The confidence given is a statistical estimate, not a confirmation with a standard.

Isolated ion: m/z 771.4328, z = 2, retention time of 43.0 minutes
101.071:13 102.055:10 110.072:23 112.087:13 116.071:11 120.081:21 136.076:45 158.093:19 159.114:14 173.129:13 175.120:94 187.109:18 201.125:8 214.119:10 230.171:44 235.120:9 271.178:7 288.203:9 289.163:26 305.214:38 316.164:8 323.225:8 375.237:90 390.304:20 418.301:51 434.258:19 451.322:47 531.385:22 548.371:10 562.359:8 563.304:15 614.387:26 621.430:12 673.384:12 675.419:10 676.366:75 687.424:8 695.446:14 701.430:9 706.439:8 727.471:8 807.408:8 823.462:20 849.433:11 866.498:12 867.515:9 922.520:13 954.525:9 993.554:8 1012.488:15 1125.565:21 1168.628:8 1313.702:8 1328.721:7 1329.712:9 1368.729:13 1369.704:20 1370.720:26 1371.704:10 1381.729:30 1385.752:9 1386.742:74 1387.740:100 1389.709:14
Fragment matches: y1 +R = 175.12, y2 +L = 288.20, y3 +S = 375.24, y6 +SVD = 676.37, b1 +(tmtpro)-L = 418.30, b2 +L = 531.39, b5 +YGD = 866.50, y1-17 = 158.09, y2-17 = 271.18, a1 = 390.30, imm. R-17 = 112.09, imm. Y = 136.08, tag ion = 305.21
Suggested sequence: (tmtpro)-LLYGDSVDSLR
Probability: 0.99
Other contenders: nothing close
Error: +5.8 ppm
Explained intensity: 36%
Bond coverage: 6 of 10
Species: Mus musculus

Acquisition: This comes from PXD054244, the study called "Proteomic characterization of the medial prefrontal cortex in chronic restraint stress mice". Biological source: Mus musculus. Peptides were produced with trypsin as the protease. Data were collected on Orbitrap Fusion Lumos.